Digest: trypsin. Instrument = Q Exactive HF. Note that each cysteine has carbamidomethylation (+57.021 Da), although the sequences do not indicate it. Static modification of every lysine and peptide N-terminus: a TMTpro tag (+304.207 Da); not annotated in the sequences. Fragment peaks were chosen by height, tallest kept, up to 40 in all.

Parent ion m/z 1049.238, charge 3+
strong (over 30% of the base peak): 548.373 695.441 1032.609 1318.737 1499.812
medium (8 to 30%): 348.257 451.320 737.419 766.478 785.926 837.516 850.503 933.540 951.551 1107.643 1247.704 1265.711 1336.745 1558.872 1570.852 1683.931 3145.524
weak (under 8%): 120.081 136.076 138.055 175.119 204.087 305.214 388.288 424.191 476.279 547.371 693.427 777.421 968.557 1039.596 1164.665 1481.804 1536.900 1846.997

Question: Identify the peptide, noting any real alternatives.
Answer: ATM(+15.99)LLTVGGTAYAIYM(+15.99)LAMAAFPK [0.99]

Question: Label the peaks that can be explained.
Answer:
548.373 → y2
1318.737 → b11-H2O
1499.812 → b12
1032.609 → b7-H2O
695.441 → y3
1683.931 → b14
451.320 → y1
766.478 → y4
850.503 → b5
1336.745 → b11
951.551 → b6
837.516 → y5
1265.711 → b10
1107.643 → b8
348.257 → a1
933.540 → b6-H2O
1247.704 → b10-H2O
737.419 → b4
1570.852 → b13
1164.665 → b9
1846.997 → b15
136.076 → imm(Y)
1481.804 → b12-H2O
424.191 → IYM(+15.99) internal
305.214 → tag ion
968.557 → y6
120.081 → imm(F)
1039.596 → y7

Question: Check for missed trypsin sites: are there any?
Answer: Missed cleavages: none.

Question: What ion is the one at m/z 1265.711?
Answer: m/z 1265.711 is assigned as b10, that is, the first 10 residues (ATMLLTVGGT), charge 1+.